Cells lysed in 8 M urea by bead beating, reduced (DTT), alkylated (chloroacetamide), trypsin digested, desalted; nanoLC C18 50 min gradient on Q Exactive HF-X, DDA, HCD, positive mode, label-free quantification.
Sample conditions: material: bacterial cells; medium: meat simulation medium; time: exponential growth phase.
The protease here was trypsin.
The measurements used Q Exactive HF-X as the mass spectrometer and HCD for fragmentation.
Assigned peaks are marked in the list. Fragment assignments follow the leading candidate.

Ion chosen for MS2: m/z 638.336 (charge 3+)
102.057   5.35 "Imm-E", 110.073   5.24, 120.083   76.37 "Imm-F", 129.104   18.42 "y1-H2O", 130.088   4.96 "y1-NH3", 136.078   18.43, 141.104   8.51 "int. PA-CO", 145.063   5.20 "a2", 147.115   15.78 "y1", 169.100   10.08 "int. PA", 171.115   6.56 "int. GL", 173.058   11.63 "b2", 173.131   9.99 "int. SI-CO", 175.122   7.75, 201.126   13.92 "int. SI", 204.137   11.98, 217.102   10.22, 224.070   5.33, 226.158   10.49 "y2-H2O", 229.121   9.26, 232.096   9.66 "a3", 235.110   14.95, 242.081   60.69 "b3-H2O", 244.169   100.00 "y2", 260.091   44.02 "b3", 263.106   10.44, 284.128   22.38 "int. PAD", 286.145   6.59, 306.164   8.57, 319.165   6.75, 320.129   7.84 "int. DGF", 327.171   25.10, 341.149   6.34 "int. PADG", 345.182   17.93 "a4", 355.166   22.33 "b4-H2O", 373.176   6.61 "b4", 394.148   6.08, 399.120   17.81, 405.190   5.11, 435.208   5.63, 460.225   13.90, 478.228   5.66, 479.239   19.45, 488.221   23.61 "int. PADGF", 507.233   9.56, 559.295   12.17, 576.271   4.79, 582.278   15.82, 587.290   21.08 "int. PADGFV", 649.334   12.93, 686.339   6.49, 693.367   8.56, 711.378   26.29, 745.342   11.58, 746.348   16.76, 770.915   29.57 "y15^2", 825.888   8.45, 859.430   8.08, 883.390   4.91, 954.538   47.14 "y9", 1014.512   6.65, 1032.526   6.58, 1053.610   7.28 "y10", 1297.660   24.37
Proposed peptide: N[+0.9840]GSIPADGFVPEGLAKDPK (strong, 90%)
Formula: C85H133N21O29
Share of listed intensity explained: 61%
Bonds covered: 7 of 18